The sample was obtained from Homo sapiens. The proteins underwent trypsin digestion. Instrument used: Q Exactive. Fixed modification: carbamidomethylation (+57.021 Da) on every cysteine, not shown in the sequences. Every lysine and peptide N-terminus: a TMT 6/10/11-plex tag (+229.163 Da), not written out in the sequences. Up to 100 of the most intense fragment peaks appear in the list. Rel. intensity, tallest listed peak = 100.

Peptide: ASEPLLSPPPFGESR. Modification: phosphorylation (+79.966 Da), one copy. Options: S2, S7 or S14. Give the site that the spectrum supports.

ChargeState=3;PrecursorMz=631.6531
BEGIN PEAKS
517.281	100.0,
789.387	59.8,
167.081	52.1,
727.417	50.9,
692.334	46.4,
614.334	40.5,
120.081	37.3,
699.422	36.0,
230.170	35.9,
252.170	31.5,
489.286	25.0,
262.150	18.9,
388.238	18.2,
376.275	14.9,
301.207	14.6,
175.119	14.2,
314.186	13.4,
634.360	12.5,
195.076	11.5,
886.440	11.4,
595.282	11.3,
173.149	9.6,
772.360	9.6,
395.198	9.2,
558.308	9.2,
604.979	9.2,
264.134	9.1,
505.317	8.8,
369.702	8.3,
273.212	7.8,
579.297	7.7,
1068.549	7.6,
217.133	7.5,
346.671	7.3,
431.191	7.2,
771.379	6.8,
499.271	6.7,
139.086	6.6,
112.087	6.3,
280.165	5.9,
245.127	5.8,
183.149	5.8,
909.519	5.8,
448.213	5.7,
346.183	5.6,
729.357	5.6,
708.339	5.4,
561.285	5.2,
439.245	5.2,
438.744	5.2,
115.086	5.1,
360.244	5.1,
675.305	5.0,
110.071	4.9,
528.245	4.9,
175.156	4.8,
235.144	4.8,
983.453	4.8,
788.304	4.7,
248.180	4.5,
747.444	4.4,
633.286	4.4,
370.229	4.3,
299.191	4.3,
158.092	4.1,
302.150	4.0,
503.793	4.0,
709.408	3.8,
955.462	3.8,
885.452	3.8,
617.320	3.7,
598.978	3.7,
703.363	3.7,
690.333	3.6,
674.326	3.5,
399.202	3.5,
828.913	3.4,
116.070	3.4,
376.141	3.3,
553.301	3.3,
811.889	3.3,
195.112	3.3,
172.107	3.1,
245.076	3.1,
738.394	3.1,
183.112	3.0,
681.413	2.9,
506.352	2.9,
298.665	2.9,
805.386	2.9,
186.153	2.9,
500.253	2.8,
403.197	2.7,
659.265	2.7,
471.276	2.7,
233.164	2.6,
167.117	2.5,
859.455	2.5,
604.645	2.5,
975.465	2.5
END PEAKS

Localized to S7: ASEPLLS[+79.9663]PPPFGESR. The site that agrees with b3 at 517.281, b4 at 614.334 and b5 at 727.417 is S7 and not S2. y2 at 262.150, y6 at 692.334 and y7 at 789.387: consistent with S7, not with S14.

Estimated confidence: high
Assigned peaks: 175.119 [y1], 262.150 [y2], 448.213 [y4], 595.282 [y5], 692.334 [y6], 346.671 [y6^2], 789.387 [y7], 395.198 [y7^2], 886.440 [y8], 301.207 [b1], 388.238 [b2], 517.281 [b3], 614.334 [b4], 727.417 [b5], 158.092 [y1-NH3], 245.127 [y2-NH3], 431.191 [y4-NH3], 674.326 [y6-H2O], 675.305 [y6-NH3], 771.379 [y7-H2O], 772.360 [y7-NH3], 955.462 [y9-H3PO4], 1068.549 [y10-H3PO4], 370.229 [b2-H2O], 499.271 [b3-H2O], 709.408 [b5-H2O], 909.519 [b7-H3PO4], 273.212 [a1], 360.244 [a2], 489.286 [a3], 699.422 [a5], 167.117 [internal-PP-CO], 195.112 [internal-PP], 302.150 [internal-PFG], 399.202 [internal-PPFG], 528.245 [internal-PPFGE], 112.087 [imm. R-NH3], 120.081 [imm. F], 230.170 [whole tag]